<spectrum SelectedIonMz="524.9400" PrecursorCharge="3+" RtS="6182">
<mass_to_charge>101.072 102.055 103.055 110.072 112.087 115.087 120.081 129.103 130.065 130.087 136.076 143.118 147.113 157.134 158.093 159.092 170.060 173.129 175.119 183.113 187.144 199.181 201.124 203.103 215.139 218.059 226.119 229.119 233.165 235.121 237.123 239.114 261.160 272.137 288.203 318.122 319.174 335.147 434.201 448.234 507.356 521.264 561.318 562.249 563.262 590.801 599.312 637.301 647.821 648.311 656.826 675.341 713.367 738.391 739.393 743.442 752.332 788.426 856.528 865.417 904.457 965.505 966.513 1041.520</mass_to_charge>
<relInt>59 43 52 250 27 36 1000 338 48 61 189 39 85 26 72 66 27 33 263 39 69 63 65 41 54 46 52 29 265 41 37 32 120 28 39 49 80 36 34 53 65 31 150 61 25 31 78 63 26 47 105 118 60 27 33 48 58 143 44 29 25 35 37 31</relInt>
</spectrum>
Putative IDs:
  FLN(+0.98)RHDLDLIC(+57.02)R [0.90]
PTMs: deamidation on N3 and carbamidomethylation on C11
Molecular formula: C68H109N21O20S
Error: +6.6 ppm
Neutral mass: 1571.798 Da
Peak assignments:
m/z 110.072: imm H
m/z 112.087: imm R-NH3
m/z 120.081: imm F
m/z 158.093: y1-NH3
m/z 175.119: y1
m/z 201.124: int LN(+0.98)-CO
m/z 229.119: int LN(+0.98)
m/z 233.165: a2
m/z 261.160: b2
m/z 272.137: int N(+0.98)R
m/z 318.122: y2-NH3
m/z 335.147: y2
m/z 448.234: y3
m/z 521.264: y8²⁺
m/z 561.318: y4
m/z 590.801: y9-NH3²⁺
m/z 599.312: y9²⁺
m/z 647.821: y10-H2O²⁺
m/z 648.311: y10-NH3²⁺
m/z 656.826: y10²⁺
m/z 713.367: y11²⁺
m/z 904.457: y7
m/z 1041.520: y8

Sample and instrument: organism=Homo sapiens. The sample: material: primary fibroblasts; treatment: interleukin 1-beta; extract: cytoplasmic fraction; method: Q Exactive, data-dependent, label-free. The protein sample was treated with trypsin for digestion. Note that fragmentation was by HCD.